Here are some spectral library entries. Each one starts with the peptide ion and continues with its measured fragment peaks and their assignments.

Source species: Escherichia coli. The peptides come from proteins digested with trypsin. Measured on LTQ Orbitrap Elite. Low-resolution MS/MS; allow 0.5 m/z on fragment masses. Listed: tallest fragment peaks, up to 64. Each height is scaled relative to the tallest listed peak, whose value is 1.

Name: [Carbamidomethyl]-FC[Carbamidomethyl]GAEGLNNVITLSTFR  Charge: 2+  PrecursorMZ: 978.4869
(331.49,0.09)
(365.09,0.14) b2
(423.16,0.48) y3
(480.16,0.10)
(493.18,0.20) b4
(493.98,0.11)
(510.18,1.00) y4
(511.20,0.12) y4 M+1
(622.29,0.27) b5
(623.49,0.24)
(661.13,0.11) b6-H2O
(681.32,0.11)
(706.33,0.09) y6-H2O
(724.37,0.92) y6
(725.49,0.46) y6 M+1
(775.20,0.11)
(792.19,0.09) b7
(799.30,0.11)
(837.38,0.34) y7
(837.96,0.21)
(838.52,0.60)
(876.44,0.17) y16 2+
(913.32,0.13)
(933.50,0.08)
(936.66,0.09) y8
(937.68,0.25)
(956.40,0.13)
(960.40,0.18)
(961.07,0.13)
(961.91,0.12)
(968.48,0.12)
(1020.30,0.20) b9
(1050.49,0.17) y9
(1051.47,0.20)
(1102.30,0.26) b10-NH3
(1119.41,0.59) b10
(1120.43,0.34) b10 M+1
(1120.98,0.10)
(1146.71,0.13)
(1147.82,0.17)
(1164.69,0.28) y10
(1165.66,0.47)
(1215.58,0.11) b11-NH3
(1221.15,0.11)
(1232.45,0.40) b11
(1233.47,0.34) b11 M+1
(1280.70,0.15)
(1316.59,0.14) b12-NH3
(1334.85,0.50) y12
(1335.72,0.41) y12 M+1
(1411.89,0.14)
(1412.79,0.10)
(1428.81,0.18)
(1429.58,0.13)
(1430.68,0.11)
(1446.66,0.20) b13
(1447.65,0.16) b13 M+1
(1448.92,0.08)
(1463.72,0.23) y13
(1534.71,0.12) y14
(1591.84,0.27) y15
(1592.90,0.15) y15 M+1
(1599.73,0.13)
(1783.98,0.14)
Assignment confidence: 90%